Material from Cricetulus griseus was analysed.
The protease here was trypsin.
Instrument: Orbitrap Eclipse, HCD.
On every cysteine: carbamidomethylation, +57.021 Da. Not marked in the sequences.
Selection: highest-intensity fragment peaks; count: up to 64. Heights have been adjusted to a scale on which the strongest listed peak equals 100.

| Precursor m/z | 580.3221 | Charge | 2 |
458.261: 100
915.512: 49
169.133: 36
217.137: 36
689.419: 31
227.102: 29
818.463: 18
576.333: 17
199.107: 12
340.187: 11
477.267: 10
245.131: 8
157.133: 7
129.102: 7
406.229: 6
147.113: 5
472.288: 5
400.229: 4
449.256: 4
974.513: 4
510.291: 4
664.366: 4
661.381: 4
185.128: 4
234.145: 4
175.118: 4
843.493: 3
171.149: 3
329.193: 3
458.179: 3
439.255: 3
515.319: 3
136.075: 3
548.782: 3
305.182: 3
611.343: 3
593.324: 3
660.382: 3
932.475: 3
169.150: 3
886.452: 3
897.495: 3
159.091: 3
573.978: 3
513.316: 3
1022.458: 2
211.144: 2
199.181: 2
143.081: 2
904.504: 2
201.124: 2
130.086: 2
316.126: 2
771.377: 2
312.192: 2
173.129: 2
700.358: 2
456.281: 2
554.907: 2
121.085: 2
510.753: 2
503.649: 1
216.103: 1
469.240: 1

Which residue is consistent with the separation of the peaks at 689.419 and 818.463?
The gap is 129.044, which matches glutamate (E), residue mass 129.043.

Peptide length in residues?
Residues: 11.

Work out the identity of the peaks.
y1 +K 147.113
y2 +S 234.145
y3 +A 305.182
y4 +T 406.229
y5 +A 477.267
y6 +V 576.333
y7 +I 689.419
y8 +E 818.463
y9 +P 915.512
y9^2 458.261
b2 +LM 245.131
y1-18 129.102
y1-17 130.086
y9-18 897.495
y9-18^2 449.256
a2 217.137
int. PE-28 199.107
int. PE 227.102
int. PEI 340.187
int. PEIV 439.255
int. PEIVA 510.291
int. PEIVAT 611.343

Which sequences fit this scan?
LMPEIVATASK (prob. 99%)

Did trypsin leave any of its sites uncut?
None present.

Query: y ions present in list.
y1, y2, y3, y4, y5, y6, y7, y8 and y9.

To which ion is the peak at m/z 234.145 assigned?
m/z: 234.145 | Ion: y2 | Description: the last 2 residues (SK), charge 1+

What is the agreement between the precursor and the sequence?
Computed m/z 580.3232, giving -1.9 ppm error.